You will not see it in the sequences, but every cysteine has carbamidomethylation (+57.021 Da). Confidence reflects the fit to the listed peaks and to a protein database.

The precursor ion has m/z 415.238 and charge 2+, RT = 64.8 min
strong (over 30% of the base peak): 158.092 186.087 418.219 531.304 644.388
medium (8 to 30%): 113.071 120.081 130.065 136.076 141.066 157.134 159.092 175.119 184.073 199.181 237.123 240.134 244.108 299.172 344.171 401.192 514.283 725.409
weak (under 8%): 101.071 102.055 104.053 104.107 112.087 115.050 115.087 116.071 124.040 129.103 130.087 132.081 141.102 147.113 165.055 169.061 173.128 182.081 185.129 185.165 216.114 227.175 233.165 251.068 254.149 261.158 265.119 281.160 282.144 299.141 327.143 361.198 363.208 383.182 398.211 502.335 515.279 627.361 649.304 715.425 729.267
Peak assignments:
531.304	y4
158.092	a2
644.388	y5
418.219	y3
186.087	b2
175.119	y1
299.172	b3
159.092	imm(W)
401.192	y3-NH3
244.108	int GW
157.134	int AI-CO
344.171	y2-NH3
199.181	int II-CO
715.425	y6
282.144	b3-NH3
185.129	int AI
216.114	int GW-CO
361.198	y2
281.160	b3-H2O
169.061	b2-NH3
112.087	imm(R-NH3)
227.175	int II
627.361	y5-NH3
Candidates: {"NAIIGWR": 0.99}
Modified residues: none; Chemical formula: C38H60N12O9; Calculated mass: 828.4606 Da; Backbone bonds with an ion: 6 of 6; Order not shown by the fragments: none

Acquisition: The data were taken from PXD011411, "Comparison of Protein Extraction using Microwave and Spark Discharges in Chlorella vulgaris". The sample is from Chlorella vulgaris. Pellets bead-homogenised in TRIS/NaCl/TCEP buffer with CHAPS rinse; acetone precipitation, TCEP reduction, iodoacetamide alkylation, trypsin digestion, C18 stage-tip desalting; nano-LC reversed-phase C18 245 min gradient on Q Exactive, DDA Top10 HCD, label-free. Peptides were produced with trypsin as the protease. Measured on Q Exactive (HCD).